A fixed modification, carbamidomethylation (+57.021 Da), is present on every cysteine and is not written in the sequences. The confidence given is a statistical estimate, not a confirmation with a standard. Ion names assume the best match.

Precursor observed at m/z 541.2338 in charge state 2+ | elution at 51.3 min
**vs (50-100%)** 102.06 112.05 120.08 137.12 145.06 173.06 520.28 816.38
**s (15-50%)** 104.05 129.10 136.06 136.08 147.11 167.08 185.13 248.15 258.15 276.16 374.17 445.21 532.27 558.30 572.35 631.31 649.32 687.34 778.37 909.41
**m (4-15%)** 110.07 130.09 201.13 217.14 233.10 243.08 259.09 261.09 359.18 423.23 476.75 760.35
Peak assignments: 147.11 -> y1 +K; 276.16 -> y2 +E; 423.23 -> y3 +F; 520.28 -> y4 +P; 649.32 -> y5 +E; 778.37 -> y6 +E; 909.41 -> y7 +M; 173.06 -> b1 +[+43.0058]-E; 129.10 -> y1-H2O; 130.09 -> y1-NH3; 258.15 -> y2-H2O; 631.31 -> y5-H2O; 760.35 -> y6-H2O; 145.06 -> a1; 233.10 -> int ME-CO; 243.08 -> int ME-H2O; 259.09 -> int EE; 261.09 -> int ME; 374.17 -> int EPF; 102.06 -> imm E; 104.05 -> imm M; 120.08 -> imm F
Rank 1: [+43.0058]-EMEEPFEK
Posterior probability: 99%
Mods: carbamylation on the N-terminus
Molecular formula: C46H68N10O18S
Theoretical neutral mass: 1080.4434 Da
Backbone bonds with an ion: 7 of 7
Species: Homo sapiens
Neutral mass: 1080.453 Da
Residues the ladder does not order: none

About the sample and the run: This sample is of Homo sapiens origin. Experimental condition: extract: whole proteome; method: triplex SILAC (light/medium/heavy), basic reversed-phase fractionation, Q Exactive; silac mix: light DMSO, medium lenalidomide 1 uM, heavy lenalidomide 10 uM; fraction: A. The proteins underwent trypsin digestion. Precursor fragmentation: HCD.